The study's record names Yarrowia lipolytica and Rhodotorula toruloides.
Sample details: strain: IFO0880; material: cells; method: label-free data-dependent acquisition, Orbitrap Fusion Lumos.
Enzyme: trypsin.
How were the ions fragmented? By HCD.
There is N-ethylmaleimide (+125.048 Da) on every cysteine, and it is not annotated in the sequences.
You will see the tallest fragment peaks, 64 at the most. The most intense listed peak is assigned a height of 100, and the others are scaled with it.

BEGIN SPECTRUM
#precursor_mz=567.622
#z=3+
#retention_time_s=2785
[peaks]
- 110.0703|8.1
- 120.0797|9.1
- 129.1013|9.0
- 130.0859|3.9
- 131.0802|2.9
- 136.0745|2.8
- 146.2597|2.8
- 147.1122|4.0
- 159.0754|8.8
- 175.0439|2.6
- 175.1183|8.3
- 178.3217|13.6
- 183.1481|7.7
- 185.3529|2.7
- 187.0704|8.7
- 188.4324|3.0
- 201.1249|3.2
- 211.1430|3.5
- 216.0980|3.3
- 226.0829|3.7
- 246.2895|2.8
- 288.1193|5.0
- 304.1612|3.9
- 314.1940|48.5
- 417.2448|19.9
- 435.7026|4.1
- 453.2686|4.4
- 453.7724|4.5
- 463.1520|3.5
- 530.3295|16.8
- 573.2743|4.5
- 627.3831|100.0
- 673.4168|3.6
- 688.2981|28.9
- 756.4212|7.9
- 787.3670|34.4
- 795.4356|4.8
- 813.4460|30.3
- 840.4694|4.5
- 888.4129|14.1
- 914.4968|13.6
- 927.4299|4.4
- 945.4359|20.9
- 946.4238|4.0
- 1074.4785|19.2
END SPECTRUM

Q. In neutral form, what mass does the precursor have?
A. 1699.844 Da; that is (m/z − 1.00728) times 3.

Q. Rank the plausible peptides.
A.
  KPMTDDVTGEPLIQ[+0.9840]R: almost certain

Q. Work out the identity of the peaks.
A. 131.08: int. TG-CO | 159.08: int. TG | 175.12: y1 | 183.15: int. PL-CO | 187.07: int. GE | 201.12: int. VT | 211.14: int. PL | 288.12: int. TGE | 304.16: y2 | 314.19: y5++ | 417.24: y3 | 435.70: b8-H2O++ | 453.27: int. EPLI | 463.15: int. MTDD | 530.33: y4 | 573.27: b5 | 627.38: y5 | 688.30: b6 | 756.42: y6 | 787.37: b7 | 795.44: y7-H2O | 813.45: y7 | 888.41: b8 | 914.50: y8 | 927.43: b9-H2O | 945.44: b9 | 1074.48: b10

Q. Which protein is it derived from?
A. Adenylate kinase (FGENESH: predicted gene_7.363, A0A0K3CHK1, Rhodotorula toruloides), residues 819 to 833; it is shared, with other genes numbering 1.

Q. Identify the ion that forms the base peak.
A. Ion: y5. m/z: 627.3831. Corresponds to the last 5 residues (PLIQR), charge 1+.

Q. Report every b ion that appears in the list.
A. b5, b6, b7, b8, b9 and b10.